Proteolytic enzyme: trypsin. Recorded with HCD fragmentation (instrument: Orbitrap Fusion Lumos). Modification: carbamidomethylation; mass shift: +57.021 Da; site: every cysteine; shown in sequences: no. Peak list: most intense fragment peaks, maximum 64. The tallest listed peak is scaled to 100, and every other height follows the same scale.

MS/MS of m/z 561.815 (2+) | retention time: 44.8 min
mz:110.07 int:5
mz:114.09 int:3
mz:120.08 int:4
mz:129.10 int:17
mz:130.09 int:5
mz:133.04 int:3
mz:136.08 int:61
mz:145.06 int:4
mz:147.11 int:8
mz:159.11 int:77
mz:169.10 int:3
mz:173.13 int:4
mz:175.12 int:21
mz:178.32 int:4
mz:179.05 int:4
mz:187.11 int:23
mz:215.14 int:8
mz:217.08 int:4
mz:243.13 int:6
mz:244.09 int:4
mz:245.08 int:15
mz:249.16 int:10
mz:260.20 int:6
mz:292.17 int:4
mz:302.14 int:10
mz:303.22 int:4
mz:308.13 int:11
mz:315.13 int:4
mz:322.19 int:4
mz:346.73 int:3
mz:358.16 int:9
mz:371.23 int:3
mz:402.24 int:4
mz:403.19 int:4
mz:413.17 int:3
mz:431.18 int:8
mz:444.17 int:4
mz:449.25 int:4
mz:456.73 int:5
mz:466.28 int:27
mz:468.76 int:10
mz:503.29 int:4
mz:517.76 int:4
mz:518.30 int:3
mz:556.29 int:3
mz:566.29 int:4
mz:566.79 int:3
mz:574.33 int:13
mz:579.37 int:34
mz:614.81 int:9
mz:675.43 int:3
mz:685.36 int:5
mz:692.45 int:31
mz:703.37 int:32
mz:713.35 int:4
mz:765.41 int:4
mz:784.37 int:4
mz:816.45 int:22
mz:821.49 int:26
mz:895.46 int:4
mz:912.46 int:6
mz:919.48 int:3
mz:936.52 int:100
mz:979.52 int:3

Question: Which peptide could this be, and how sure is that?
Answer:
  SVN(deam)ELIYKR: very strong, 99%

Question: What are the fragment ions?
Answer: 936.52 y7+; 159.11 a2+; 136.08 imm. Y; 579.37 y4+; 692.45 y5+; 466.28 y3+; 821.49 y6+; 187.11 b2+; 175.12 y1+; 245.08 internal N(deam)E; 468.76 y7++; 302.14 b3+; 358.16 internal N(deam)EL; 215.14 internal EL-CO; 431.18 b4+; 243.13 internal EL; 449.25 y3-NH3+; 303.22 y2+; 292.17 internal YK; 217.08 internal N(deam)E-CO; 403.19 a4+; 402.24 y6-H2O++; 518.30 y8++; 346.73 y5++; 169.10 b2-H2O+; 675.43 y5-NH3+; 413.17 b4-H2O+

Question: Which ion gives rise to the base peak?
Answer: Peak at m/z 936.52, assigned y7+: the last 7 residues (NELIYKR), charge 1+.

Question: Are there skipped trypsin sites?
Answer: Missed cleavage count: 1; located after K8.

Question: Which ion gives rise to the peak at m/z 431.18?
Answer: m/z 431.18 is due to b4+, that is, the first 4 residues (SVNE), charge 1+.